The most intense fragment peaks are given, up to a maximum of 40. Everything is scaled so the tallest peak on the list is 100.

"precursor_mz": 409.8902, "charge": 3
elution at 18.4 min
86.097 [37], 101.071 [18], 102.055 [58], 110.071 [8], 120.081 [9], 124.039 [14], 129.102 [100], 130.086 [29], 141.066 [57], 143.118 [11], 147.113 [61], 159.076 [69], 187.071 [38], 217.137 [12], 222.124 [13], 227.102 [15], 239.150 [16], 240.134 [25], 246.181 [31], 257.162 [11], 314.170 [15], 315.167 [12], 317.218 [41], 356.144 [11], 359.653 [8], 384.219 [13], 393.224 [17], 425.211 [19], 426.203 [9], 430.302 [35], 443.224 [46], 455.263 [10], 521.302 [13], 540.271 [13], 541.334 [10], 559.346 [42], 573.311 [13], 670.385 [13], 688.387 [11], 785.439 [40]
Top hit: GEKQPEELAVK
Probability correct: 99%
Precursor error: -1.5 ppm
Assigned peaks: 147.113 -> y1+ | 246.181 -> y2+ | 317.218 -> y3+ | 430.302 -> y4+ | 559.346 -> y5+ | 688.387 -> y6+ | 785.439 -> y7+ | 393.224 -> y7++ | 521.302 -> y9++ | 187.071 -> b2+ | 315.167 -> b3+ | 443.224 -> b4+ | 129.102 -> y1-H2O+ | 130.086 -> y1-NH3+ | 541.334 -> y5-H2O+ | 384.219 -> y7-H2O++ | 425.211 -> b4-H2O+ | 159.076 -> a2+ | 227.102 -> PE internal | 257.162 -> KQ internal | 314.170 -> ELA internal | 356.144 -> PEE internal | 86.097 -> imm L/I | 101.071 -> imm Q | 102.055 -> imm E

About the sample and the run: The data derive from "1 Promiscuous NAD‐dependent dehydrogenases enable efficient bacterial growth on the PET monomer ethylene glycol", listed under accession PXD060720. Organism(s): Paracoccus denitrificans SD1. The sample: material: cells. Proteins were subjected to digestion with trypsin. Spectra were recorded on Orbitrap Exploris 480 using HCD fragmentation.